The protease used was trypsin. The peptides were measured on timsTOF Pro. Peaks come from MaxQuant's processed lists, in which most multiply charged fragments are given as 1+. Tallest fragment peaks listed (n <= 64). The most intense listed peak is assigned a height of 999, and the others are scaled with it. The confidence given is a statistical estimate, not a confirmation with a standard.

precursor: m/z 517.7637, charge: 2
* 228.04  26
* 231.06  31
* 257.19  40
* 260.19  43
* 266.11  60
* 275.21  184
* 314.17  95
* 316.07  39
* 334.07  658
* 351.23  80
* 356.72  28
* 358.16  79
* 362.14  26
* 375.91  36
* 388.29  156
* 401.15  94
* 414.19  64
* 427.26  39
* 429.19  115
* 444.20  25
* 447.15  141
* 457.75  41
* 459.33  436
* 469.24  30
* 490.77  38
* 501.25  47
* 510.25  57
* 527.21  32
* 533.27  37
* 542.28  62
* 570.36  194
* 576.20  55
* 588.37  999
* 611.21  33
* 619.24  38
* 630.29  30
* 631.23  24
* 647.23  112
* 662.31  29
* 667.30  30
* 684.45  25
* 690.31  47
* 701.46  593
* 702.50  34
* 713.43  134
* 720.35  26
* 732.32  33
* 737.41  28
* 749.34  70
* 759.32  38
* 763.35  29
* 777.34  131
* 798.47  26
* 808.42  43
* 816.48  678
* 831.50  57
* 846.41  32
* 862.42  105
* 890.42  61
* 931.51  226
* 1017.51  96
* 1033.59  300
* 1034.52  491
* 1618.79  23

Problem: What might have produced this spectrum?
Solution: CDDLEALKK
Match probability: 99%

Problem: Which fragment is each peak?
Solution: y2 (275.21); internal LEA (314.17); b3 (334.07); y6++ (351.23); internal DLE (358.16); y3 (388.29); internal LEAL (427.26); b4 (447.15); y4 (459.33); y5-H2O (570.36); b5 (576.20); y5 (588.37); a6 (619.24); b6 (647.23); y6 (701.46); y7-H2O (798.47); y7 (816.48); y8 (931.51); precursor (1034.52)

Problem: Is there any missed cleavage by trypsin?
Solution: missed=1; after K8.

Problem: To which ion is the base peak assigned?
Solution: m/z 588.37 is identified as y5, representing the last 5 residues (EALKK), charge 1+.

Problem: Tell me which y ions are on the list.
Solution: y2, y3, y4, y5, y6, y7 and y8.

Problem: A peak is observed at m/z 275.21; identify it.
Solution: For m/z 275.21, the assignment is y2: the last 2 residues (KK), charge 1+.